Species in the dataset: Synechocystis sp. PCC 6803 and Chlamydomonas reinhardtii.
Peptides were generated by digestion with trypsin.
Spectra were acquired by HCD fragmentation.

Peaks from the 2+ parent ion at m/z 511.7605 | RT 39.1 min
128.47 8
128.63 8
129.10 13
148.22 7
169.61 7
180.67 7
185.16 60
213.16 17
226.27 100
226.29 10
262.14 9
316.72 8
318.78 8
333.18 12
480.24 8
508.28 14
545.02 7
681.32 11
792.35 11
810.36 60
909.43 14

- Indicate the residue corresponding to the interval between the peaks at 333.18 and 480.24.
  Here the gap is 147.06, a match for phenylalanine (F) with its residue mass of 147.07.

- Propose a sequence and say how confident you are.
  LVENSFADK
Certainty: high

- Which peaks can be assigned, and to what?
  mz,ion
262.14,y2
333.18,y3
480.24,y4
681.32,y6
810.36,y7
909.43,y8
213.16,b2
129.10,y1-H2O
792.35,y7-H2O
185.16,a2

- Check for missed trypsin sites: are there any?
  Zero.

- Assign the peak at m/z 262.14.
  m/z 262.14: y2, the last 2 residues (DK), charge 1+.

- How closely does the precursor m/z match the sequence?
  By calculation the m/z is 511.7613, which means an error of -1.5 ppm.

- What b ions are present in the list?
  b2.